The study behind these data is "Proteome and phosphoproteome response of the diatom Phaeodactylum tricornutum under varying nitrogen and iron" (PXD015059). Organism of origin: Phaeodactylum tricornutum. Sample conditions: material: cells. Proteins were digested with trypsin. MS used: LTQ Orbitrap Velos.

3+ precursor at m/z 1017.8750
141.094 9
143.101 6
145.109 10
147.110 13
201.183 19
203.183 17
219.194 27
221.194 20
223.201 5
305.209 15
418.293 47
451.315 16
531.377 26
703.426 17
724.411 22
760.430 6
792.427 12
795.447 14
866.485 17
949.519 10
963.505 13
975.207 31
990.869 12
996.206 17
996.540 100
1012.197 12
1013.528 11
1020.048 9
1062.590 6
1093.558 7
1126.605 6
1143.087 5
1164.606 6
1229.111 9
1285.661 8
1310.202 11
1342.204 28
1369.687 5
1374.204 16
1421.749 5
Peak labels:
996.540 → precursor-CH4SO+++
418.293 → b1
531.377 → b2
724.411 → y4
866.485 → y6
703.426 → b4
451.315 → y1
305.209 → cleaved tag
795.447 → y5
963.505 → b12++
1012.197 → precursor-NH3+++
792.427 → b9++
1013.528 → y7
949.519 → y7-CH4SO
1020.048 → b13++
1093.558 → b14++
1126.605 → y8
1164.606 → b16++
1369.687 → y10
Suggested sequence: [+304.2054]-LIGDM[+15.9949]EGK[+304.2054]DVNELM[+15.9949]AAGSEK[+304.2054] (very high)
Monoisotopic mass: 3050.6032 Da; Error: -0.0 ppm; Matched intensity: 56%; Bonds covered: 11 of 19; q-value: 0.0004; Taxon: Phaeodactylum tricornutum; Order not shown by the fragments: G3-D4, M5-D9, N11-E12, G17-E19